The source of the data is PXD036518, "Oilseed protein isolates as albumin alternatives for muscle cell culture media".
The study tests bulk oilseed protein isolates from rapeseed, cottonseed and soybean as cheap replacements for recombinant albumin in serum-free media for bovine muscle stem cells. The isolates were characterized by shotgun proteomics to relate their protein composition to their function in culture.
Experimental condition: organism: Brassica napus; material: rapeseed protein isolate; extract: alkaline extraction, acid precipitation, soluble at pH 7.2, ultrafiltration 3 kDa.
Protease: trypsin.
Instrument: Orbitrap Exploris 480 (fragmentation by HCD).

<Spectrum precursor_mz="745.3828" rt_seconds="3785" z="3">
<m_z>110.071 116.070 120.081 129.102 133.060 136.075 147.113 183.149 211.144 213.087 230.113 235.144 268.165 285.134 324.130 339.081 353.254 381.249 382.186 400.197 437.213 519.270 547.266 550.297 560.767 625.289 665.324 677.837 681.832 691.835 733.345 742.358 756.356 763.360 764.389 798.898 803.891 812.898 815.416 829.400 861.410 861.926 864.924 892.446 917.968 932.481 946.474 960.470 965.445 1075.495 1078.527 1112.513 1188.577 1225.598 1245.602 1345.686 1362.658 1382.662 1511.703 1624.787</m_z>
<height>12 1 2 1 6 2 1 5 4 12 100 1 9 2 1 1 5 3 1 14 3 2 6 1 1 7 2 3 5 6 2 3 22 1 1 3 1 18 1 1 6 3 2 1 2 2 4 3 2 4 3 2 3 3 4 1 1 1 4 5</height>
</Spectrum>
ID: VYHFWQVDLGHELPIGLPN 99%
Modified residues: none; Elemental formula: C107H152N26O27; Explained intensity: 82%; Backbone bonds with an ion: 15 of 18; Specificity: one end was not made by the enzyme
Peak assignments: y2 = 230.113, b12++ = 756.356, b13++ = 812.898, b3 = 400.197, y2-NH3 = 213.087, imm. H = 110.071, internal-PIG = 268.165, b4 = 547.266, y1 = 133.060, b11++ = 691.835, b6 = 861.410, internal-LP-CO = 183.149, b13 = 1624.787, b16++ = 946.474, b8 = 1075.495, internal-LP = 211.144, b12 = 1511.703, b10 = 1245.602, internal-LPIG = 381.249, b7 = 960.470, b9 = 1188.577, internal-LGHE = 437.213, b5 = 733.345, b15++ = 917.968, internal-HF = 285.134, imm. Y = 136.075, a4 = 519.270, imm. F = 120.081, a7 = 932.481, a2 = 235.144, b3-H2O = 382.186, b11 = 1382.662, internal-GHE = 324.130, b13-H2O++ = 803.891